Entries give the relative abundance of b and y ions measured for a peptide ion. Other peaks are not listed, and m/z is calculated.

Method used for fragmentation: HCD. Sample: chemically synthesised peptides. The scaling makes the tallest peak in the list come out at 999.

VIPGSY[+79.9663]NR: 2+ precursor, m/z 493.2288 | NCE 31
m/z:175.119, rel_int:20, id:y1
m/z:213.160, rel_int:40, id:b2
m/z:387.153, rel_int:999, id:y6²⁺
m/z:619.224, rel_int:50, id:y4
m/z:676.245, rel_int:200, id:y5
m/z:773.298, rel_int:300, id:y6

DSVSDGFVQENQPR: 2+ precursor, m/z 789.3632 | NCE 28
m/z:175.119, rel_int:60, id:y1
m/z:203.066, rel_int:210, id:b2
m/z:272.172, rel_int:589, id:y2
m/z:302.135, rel_int:120, id:b3
m/z:389.167, rel_int:110, id:b4
m/z:400.230, rel_int:110, id:y3
m/z:514.273, rel_int:230, id:y4
m/z:561.215, rel_int:90, id:b6
m/z:643.316, rel_int:420, id:y5
m/z:688.334, rel_int:50, id:y12²⁺
m/z:708.284, rel_int:90, id:b7
m/z:771.374, rel_int:999, id:y6
m/z:807.352, rel_int:50, id:b8
m/z:870.443, rel_int:799, id:y7
m/z:1017.511, rel_int:300, id:y8
m/z:1074.533, rel_int:529, id:y9
m/z:1189.560, rel_int:370, id:y10
m/z:1276.592, rel_int:659, id:y11
m/z:1375.660, rel_int:50, id:y12

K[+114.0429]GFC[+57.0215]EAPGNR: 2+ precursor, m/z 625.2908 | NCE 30
m/z:175.119, rel_int:70, id:y1
m/z:289.162, rel_int:30, id:y2
m/z:300.167, rel_int:120, id:b2
m/z:346.183, rel_int:80, id:y3
m/z:443.236, rel_int:999, id:y4
m/z:447.235, rel_int:300, id:b3
m/z:514.273, rel_int:450, id:y5
m/z:607.266, rel_int:80, id:b4
m/z:643.316, rel_int:290, id:y6
m/z:736.308, rel_int:120, id:b5
m/z:803.346, rel_int:509, id:y7
m/z:807.345, rel_int:350, id:b6
m/z:950.415, rel_int:490, id:y8
m/z:1007.436, rel_int:500, id:y9

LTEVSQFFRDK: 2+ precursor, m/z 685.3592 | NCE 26
m/z:147.113, rel_int:150, id:y1
m/z:215.139, rel_int:290, id:b2
m/z:262.140, rel_int:90, id:y2
m/z:344.182, rel_int:400, id:b3
m/z:418.241, rel_int:140, id:y3
m/z:443.250, rel_int:160, id:b4
m/z:464.238, rel_int:80, id:y7²⁺
m/z:513.772, rel_int:210, id:y8²⁺
m/z:530.282, rel_int:50, id:b5
m/z:565.309, rel_int:240, id:y4
m/z:578.293, rel_int:699, id:y9²⁺
m/z:612.306, rel_int:20, id:b10²⁺
m/z:628.817, rel_int:719, id:y10²⁺
m/z:658.341, rel_int:40, id:b6
m/z:712.378, rel_int:370, id:y5
m/z:805.409, rel_int:30, id:b7
m/z:840.436, rel_int:250, id:y6
m/z:927.468, rel_int:999, id:y7
m/z:952.477, rel_int:20, id:b8
m/z:1026.537, rel_int:360, id:y8
m/z:1108.579, rel_int:60, id:b9
m/z:1155.579, rel_int:350, id:y9
m/z:1223.605, rel_int:100, id:b10
m/z:1256.627, rel_int:60, id:y10

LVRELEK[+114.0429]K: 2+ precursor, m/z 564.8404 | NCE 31
m/z:147.113, rel_int:230, id:y1
m/z:213.160, rel_int:50, id:b2
m/z:369.261, rel_int:70, id:b3
m/z:389.251, rel_int:529, id:y2
m/z:458.764, rel_int:40, id:y6²⁺
m/z:491.788, rel_int:150, id:b7²⁺
m/z:498.303, rel_int:80, id:b4
m/z:518.293, rel_int:40, id:y3
m/z:611.388, rel_int:150, id:b5
m/z:631.377, rel_int:50, id:y4
m/z:740.430, rel_int:999, id:b6
m/z:760.420, rel_int:70, id:y5
m/z:916.521, rel_int:70, id:y6
m/z:982.568, rel_int:470, id:b7
m/z:1015.589, rel_int:30, id:y7

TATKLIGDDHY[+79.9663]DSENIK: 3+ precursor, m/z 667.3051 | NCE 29
m/z:147.113, rel_int:290, id:y1
m/z:173.092, rel_int:360, id:b2
m/z:260.197, rel_int:90, id:y2
m/z:274.140, rel_int:80, id:b3
m/z:374.240, rel_int:90, id:y3
m/z:402.235, rel_int:70, id:b4
m/z:515.319, rel_int:200, id:b5
m/z:526.772, rel_int:100, id:b10²⁺
m/z:543.219, rel_int:190, id:y8²⁺
m/z:590.314, rel_int:150, id:y5
m/z:600.732, rel_int:430, id:y9²⁺
m/z:628.403, rel_int:140, id:b6
m/z:648.287, rel_int:90, id:b11²⁺
m/z:658.246, rel_int:60, id:y10²⁺
m/z:686.756, rel_int:619, id:y11²⁺
m/z:705.341, rel_int:130, id:y6
m/z:705.800, rel_int:130, id:b12²⁺
m/z:743.298, rel_int:699, id:y12²⁺
m/z:749.317, rel_int:40, id:b13²⁺
m/z:799.840, rel_int:999, id:y13²⁺
m/z:813.838, rel_int:100, id:b14²⁺
m/z:863.888, rel_int:320, id:y14²⁺
m/z:870.859, rel_int:350, id:b15²⁺
m/z:914.412, rel_int:619, id:y15²⁺
m/z:927.401, rel_int:80, id:b16²⁺
m/z:948.371, rel_int:200, id:y7
m/z:1085.430, rel_int:30, id:y8
m/z:1200.457, rel_int:30, id:y9
m/z:1372.505, rel_int:40, id:y11

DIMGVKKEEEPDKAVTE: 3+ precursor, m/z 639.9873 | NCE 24
m/z:148.060, rel_int:500, id:y1
m/z:229.118, rel_int:500, id:b2
m/z:249.108, rel_int:500, id:y2
m/z:380.198, rel_int:166, id:y7²⁺
m/z:580.287, rel_int:333, id:b10²⁺
m/z:759.388, rel_int:500, id:y7
m/z:779.902, rel_int:666, id:y14²⁺
m/z:785.893, rel_int:166, id:b14²⁺
m/z:835.427, rel_int:666, id:b15²⁺
m/z:845.422, rel_int:999, id:y15²⁺
m/z:885.951, rel_int:333, id:b16²⁺

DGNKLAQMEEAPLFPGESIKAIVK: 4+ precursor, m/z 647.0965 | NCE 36
m/z:147.113, rel_int:260, id:y1
m/z:173.056, rel_int:60, id:b2
m/z:246.181, rel_int:180, id:y2
m/z:287.099, rel_int:80, id:b3
m/z:300.161, rel_int:50, id:b6²⁺
m/z:359.265, rel_int:40, id:y3
m/z:364.190, rel_int:200, id:b7²⁺
m/z:379.760, rel_int:30, id:y7²⁺
m/z:415.194, rel_int:120, id:b4
m/z:429.711, rel_int:70, id:b8²⁺
m/z:430.302, rel_int:70, id:y4
m/z:444.282, rel_int:10, id:y8²⁺
m/z:466.950, rel_int:500, id:y13³⁺
m/z:472.792, rel_int:50, id:y9²⁺
m/z:490.629, rel_int:30, id:y14³⁺
m/z:494.232, rel_int:110, id:b9²⁺
m/z:521.319, rel_int:999, id:y10²⁺
m/z:528.278, rel_int:170, id:b5
m/z:558.397, rel_int:90, id:y5
m/z:558.753, rel_int:60, id:b10²⁺
m/z:594.272, rel_int:20, id:b11²⁺
m/z:594.853, rel_int:729, id:y11²⁺
m/z:599.315, rel_int:290, id:b6
m/z:651.395, rel_int:60, id:y12²⁺
m/z:671.481, rel_int:20, id:y6
m/z:699.921, rel_int:609, id:y13²⁺
m/z:727.373, rel_int:410, id:b7
m/z:735.440, rel_int:110, id:y14²⁺
m/z:758.513, rel_int:60, id:y7
m/z:799.961, rel_int:40, id:y15²⁺
m/z:858.414, rel_int:150, id:b8
m/z:864.483, rel_int:20, id:y16²⁺
m/z:887.556, rel_int:20, id:y8
m/z:944.578, rel_int:80, id:y9
m/z:987.456, rel_int:70, id:b9
m/z:1041.630, rel_int:669, id:y10
m/z:1116.499, rel_int:30, id:b10
m/z:1187.536, rel_int:20, id:b11
m/z:1188.699, rel_int:50, id:y11

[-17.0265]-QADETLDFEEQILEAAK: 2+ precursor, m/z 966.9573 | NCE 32
m/z:147.113, rel_int:450, id:y1
m/z:183.076, rel_int:70, id:b2
m/z:218.150, rel_int:420, id:y2
m/z:289.187, rel_int:519, id:y3
m/z:298.103, rel_int:430, id:b3
m/z:418.230, rel_int:490, id:y4
m/z:427.146, rel_int:250, id:b4
m/z:528.194, rel_int:999, id:b5
m/z:531.314, rel_int:659, id:y5
m/z:641.278, rel_int:210, id:b6
m/z:644.398, rel_int:190, id:y6
m/z:756.305, rel_int:230, id:b7
m/z:772.456, rel_int:140, id:y7
m/z:901.499, rel_int:290, id:y8
m/z:903.373, rel_int:110, id:b8
m/z:1030.542, rel_int:320, id:y9
m/z:1177.610, rel_int:330, id:y10
m/z:1292.637, rel_int:749, id:y11
m/z:1405.721, rel_int:180, id:y12
m/z:1506.769, rel_int:140, id:y13

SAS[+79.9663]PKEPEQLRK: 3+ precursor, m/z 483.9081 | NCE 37
m/z:147.113, rel_int:70, id:y1
m/z:159.076, rel_int:270, id:b2
m/z:208.653, rel_int:20, id:y3²⁺
m/z:272.682, rel_int:50, id:y4²⁺
m/z:303.214, rel_int:130, id:y2
m/z:326.075, rel_int:70, id:b3
m/z:385.730, rel_int:290, id:y6²⁺
m/z:450.251, rel_int:70, id:y7²⁺
m/z:514.298, rel_int:50, id:y8²⁺
m/z:544.357, rel_int:749, id:y4
m/z:551.223, rel_int:30, id:b5
m/z:562.825, rel_int:180, id:y9²⁺
m/z:673.399, rel_int:280, id:y5
m/z:680.265, rel_int:140, id:b6
m/z:770.452, rel_int:999, id:y6
m/z:899.495, rel_int:490, id:y7
m/z:1027.589, rel_int:80, id:y8